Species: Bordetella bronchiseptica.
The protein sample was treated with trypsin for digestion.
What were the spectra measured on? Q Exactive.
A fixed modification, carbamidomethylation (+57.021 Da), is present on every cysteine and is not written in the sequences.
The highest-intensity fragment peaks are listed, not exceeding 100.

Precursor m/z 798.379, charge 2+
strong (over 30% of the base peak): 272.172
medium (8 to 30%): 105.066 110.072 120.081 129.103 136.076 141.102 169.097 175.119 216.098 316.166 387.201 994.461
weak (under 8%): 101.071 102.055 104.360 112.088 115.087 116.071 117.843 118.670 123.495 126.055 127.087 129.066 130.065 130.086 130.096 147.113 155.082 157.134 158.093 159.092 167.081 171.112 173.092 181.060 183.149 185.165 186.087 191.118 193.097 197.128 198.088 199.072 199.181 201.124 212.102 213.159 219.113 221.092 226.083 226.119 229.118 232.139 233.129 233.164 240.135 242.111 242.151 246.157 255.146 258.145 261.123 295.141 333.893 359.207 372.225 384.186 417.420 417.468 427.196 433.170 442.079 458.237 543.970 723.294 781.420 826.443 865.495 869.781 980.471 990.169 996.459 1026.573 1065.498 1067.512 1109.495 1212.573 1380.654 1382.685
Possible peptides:
1. SQPAFAPYFEADPR (confidence 99%)
Share of listed intensity explained: 63%
Cleavages seen: 8 of 13
Species: Bordetella bronchiseptica
Residues whose order the peaks leave open: S1-Q2, P3-A4, P7-E10
Fragment assignments: y2 (272.172) | int. PA (169.097) | imm(F) (120.081) | y8 (994.461) | y1 (175.119) | int. PAF (316.166) | imm(Y) (136.076) | b2 (216.098) | int. PA-CO (141.102) | y3 (387.201) | y12 (1380.654) | imm(Q) (101.071) | int. PY-CO (233.129) | y9 (1065.498) | b2-NH3 (199.072) | imm(E) (102.055) | y10 (1212.573) | y2-NH3 (255.146) | int. AF-CO (191.118) | y1-NH3 (158.093) | int. AF (219.113) | int. QP (226.119) | int. PYFEAD (723.294) | int. PY (261.123) | y4 (458.237) | imm(R-NH3) (112.088) | b3-H2O (295.141) | b2-H2O (198.088) | b4 (384.186)